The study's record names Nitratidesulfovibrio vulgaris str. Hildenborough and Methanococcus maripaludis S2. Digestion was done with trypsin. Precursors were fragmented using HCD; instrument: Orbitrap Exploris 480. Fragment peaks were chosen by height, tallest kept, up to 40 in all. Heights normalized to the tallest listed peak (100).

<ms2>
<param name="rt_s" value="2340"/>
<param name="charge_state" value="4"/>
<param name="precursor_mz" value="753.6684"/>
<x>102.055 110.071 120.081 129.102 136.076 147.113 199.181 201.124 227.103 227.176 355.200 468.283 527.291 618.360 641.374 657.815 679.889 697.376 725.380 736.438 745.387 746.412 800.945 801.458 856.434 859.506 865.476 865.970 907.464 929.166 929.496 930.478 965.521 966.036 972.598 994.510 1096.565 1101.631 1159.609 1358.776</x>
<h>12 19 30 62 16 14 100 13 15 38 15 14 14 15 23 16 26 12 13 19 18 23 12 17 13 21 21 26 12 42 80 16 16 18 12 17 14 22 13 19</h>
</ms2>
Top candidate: ILPEKIQEMSLEEISGIELIQGNKTAK
Match confidence: uncertain
Other contenders: IIPEKIQEMSLEEISGIELIQGNKTAK (uncertain)
The I/L forms fit the peaks equally well.
Interpreted peaks for the first candidate: 102.055: imm E; 129.102: y1-H2O; 147.113: y1; 199.181: a2; 201.124: y2-NH3; 227.103: int. PE; 227.176: b2; 355.200: int. PEK; 468.283: int. LPEK; 618.360: y6; 679.889: y13++; 697.376: b12-H2O++; 736.438: y14++; 746.412: y7; 800.945: y15++; 859.506: y8; 865.476: y16++; 865.970: y16++ isotope; 929.166: y25+++; 929.496: y25+++ isotope; 965.521: y18++; 972.598: y9; 1101.631: y10; 1159.609: y21++; 1358.776: y13